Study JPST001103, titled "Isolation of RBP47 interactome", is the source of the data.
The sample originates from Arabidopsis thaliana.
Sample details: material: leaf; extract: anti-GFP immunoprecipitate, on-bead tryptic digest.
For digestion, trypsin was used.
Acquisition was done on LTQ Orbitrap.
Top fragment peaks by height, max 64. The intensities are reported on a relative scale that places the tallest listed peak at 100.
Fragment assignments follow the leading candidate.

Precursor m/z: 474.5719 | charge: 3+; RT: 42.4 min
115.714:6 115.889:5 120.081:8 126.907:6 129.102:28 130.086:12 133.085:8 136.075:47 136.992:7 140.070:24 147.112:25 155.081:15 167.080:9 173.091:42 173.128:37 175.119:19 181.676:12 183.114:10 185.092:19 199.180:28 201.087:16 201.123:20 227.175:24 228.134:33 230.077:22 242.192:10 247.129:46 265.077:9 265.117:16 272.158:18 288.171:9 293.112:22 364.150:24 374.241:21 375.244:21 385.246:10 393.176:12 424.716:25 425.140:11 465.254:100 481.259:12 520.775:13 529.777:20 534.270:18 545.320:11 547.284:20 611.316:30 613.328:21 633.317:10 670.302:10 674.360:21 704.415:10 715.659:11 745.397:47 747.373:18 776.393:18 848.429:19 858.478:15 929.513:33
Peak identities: 465.254 = y8^2+ | 136.075 = immonium Y | 745.397 = y6 | 173.091 = a2 | 929.513 = y8 | 611.316 = y10^2+ | 129.102 = y1-H2O | 147.112 = y1 | 364.150 = b3 | 674.360 = y5 | 529.777 = y9^2+ | 201.087 = b2 | 858.478 = y7 | 520.775 = y9-H2O^2+ | 130.086 = y1-NH3 | 545.320 = y4
Top candidate: AEYEALAEQNRK, very strong
Modified residues: none | Chemical formula: C60H96N18O22 | Calculated mass: 1420.6947 Da | Precursor error: -0.6 ppm | Bond coverage: 8 of 11 | Observed mass: 1420.694 Da | Stretches of unproven order: A1-E2, Q9-R11